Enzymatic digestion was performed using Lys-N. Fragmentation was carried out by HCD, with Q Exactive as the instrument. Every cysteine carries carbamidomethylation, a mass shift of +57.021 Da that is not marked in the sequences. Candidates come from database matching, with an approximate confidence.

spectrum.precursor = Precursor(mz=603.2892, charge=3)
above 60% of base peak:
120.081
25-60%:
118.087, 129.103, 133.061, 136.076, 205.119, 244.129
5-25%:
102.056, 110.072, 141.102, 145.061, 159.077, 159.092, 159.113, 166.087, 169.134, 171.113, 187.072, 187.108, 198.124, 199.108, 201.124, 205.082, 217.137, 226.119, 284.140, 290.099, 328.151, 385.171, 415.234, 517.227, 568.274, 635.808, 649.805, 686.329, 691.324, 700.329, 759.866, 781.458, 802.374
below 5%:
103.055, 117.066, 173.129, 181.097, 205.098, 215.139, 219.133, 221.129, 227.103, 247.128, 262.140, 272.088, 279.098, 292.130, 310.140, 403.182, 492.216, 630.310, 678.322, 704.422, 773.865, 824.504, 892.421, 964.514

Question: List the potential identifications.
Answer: {"KDASDLFSRDYTFGSV": "near certain"}

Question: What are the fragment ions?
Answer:
F immonium: 120.081
Y immonium: 136.076
y1+: 118.087
y2+: 205.119
b2+: 244.129
b12++: 700.329
int. GS: 145.061
b12-H2O++: 691.324
y2-H2O+: 187.108
b2-H2O+: 226.119
b5+: 517.227
b14++: 802.374
b11++: 649.805
b10++: 568.274
b4-NH3+: 385.171
int. DA: 187.072
int. AS: 159.077
int. GS-CO: 117.066
b6+: 630.310
y3+: 262.140
int. FG: 205.098
int. DY: 279.098
b2-NH3+: 227.103
int. FGS: 292.130
b13++: 773.865